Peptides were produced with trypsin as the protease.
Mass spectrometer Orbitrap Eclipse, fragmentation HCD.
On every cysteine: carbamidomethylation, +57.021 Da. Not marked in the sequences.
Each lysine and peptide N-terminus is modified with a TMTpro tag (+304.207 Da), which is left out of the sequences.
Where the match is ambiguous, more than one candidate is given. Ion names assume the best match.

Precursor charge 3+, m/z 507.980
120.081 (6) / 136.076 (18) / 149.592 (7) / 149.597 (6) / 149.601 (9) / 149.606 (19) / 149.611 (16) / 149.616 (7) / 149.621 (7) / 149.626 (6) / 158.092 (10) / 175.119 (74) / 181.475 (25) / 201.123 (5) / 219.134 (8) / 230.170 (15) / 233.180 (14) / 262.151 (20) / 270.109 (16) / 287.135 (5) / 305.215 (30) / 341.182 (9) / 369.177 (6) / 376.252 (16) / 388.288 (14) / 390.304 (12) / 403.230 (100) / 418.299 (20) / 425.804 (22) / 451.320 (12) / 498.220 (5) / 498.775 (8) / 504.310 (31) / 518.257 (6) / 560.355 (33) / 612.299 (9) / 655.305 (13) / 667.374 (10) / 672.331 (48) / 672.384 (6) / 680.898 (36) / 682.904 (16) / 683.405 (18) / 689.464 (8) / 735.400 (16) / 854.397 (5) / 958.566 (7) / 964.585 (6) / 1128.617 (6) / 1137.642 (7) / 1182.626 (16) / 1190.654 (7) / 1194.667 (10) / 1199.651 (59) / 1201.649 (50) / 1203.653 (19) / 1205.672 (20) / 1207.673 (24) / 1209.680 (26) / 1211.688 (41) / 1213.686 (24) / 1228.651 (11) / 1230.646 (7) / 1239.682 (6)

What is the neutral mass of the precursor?
1520.918 Da, calculated as (m/z − 1.00728) × 3.

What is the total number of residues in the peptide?
It has 8 residues.

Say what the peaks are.
175.119 is y_1 +R, 403.230 is y_3 +VE, 518.257 is y_4 +D, 672.331 is y_6 +PG, 418.299 is b_1 +L, 425.804 is b_2^2+ +K, 560.355 is b_5^2+ +PGD, 158.092 is y_1-NH3, 287.135 is y_2-NH3, 655.305 is y_6-NH3, 390.304 is a_1, 270.109 is internal PGD, 369.177 is internal PGDV, 498.220 is internal PGDVE, 305.215 is intact tag

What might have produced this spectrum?
- LKPGDVER (high)

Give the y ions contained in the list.
y1, y3, y4 and y6.

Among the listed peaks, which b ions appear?
b1, b2 and b5.

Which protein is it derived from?
Protein kinase C gamma type (PRKCG, P05129, Homo sapiens), residues 231 to 238; it is shared, with other genes numbering 1.

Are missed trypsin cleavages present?
There are none.